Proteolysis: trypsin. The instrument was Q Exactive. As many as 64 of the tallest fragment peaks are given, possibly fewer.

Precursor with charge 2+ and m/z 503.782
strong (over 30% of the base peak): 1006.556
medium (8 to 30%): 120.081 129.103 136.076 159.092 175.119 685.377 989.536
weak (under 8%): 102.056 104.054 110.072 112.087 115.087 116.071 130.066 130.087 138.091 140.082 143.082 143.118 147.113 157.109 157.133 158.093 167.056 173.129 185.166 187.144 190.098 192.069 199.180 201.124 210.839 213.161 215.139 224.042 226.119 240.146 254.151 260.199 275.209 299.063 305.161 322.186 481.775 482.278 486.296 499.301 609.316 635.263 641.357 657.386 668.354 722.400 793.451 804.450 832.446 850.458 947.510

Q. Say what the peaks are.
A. y1 175.119 | y2 322.186 | y4 609.316 | y4++ 305.161 | y5 722.400 | y6 850.458 | b4 499.301 | b5 685.377 | b6 832.446 | y1-H2O 157.109 | y1-NH3 158.093 | b4-NH3 482.278 | b5-NH3 668.354 | a5 657.386 | a6 804.450 | precursor 1006.556 | R-NH3 immonium 112.087 | F immonium 120.081 | W immonium 159.092

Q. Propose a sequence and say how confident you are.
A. RQLTWFR (99%)